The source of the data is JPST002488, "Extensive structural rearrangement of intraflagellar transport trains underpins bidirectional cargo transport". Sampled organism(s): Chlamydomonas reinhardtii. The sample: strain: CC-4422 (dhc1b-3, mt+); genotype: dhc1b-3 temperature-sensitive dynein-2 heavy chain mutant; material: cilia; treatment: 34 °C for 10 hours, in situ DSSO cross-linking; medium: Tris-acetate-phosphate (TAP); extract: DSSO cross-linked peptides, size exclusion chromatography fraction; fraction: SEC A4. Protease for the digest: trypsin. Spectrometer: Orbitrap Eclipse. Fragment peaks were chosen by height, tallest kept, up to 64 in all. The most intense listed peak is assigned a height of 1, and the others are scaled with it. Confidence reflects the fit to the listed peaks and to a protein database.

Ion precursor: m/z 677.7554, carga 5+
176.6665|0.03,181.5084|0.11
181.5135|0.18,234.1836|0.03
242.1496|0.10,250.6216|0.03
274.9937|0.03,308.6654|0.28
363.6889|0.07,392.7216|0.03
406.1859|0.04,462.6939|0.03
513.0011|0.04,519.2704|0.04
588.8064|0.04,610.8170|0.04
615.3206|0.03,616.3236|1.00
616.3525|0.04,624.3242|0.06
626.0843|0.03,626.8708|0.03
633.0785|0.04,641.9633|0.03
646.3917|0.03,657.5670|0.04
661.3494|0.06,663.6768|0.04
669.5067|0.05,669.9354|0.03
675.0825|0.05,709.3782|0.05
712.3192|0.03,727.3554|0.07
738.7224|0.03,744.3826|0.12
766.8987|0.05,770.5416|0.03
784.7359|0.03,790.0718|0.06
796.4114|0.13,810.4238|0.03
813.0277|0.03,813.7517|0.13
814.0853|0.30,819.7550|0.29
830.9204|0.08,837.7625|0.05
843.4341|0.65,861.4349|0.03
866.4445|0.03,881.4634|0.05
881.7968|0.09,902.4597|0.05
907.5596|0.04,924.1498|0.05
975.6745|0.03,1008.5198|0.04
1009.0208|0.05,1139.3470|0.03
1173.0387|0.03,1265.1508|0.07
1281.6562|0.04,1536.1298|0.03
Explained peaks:
406.1859 y3 +AC(cam)R
519.2704 y4 +L
616.3236 y5 +P
308.6654 y5^2
744.3826 y6 +Q
588.8064 b10^2
624.3242 b11^2 +A
709.3782 b13^2 +AV
830.9204 b15^2 +NE
866.4445 b16^2 +A
1008.5198 b19^2 +AGR
819.7550 b24^3
843.4341 b25^3 +A
727.3554 y6-NH3
615.3206 b11-H2O^2
242.1496 internal LQ
1009.0208 b19^2 M+1
Peptide matches:
1. KGFITYSELHAAVNEAAGRPVSSAALQPLAC(cam)R - 90%
Modified residues: carbamidomethylation on C31
Formula: C148H238N44O45S
Monoisotopic mass: 3383.7408 Da
Intensity explained: 54%
Cleavages seen: 12 of 31
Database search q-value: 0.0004
Source protein: EF-hand domain-containing protein (CHLRE_03g175550v5, A0A2K3DXC7)
Location: 53-84
Measured neutral mass: 3383.741 Da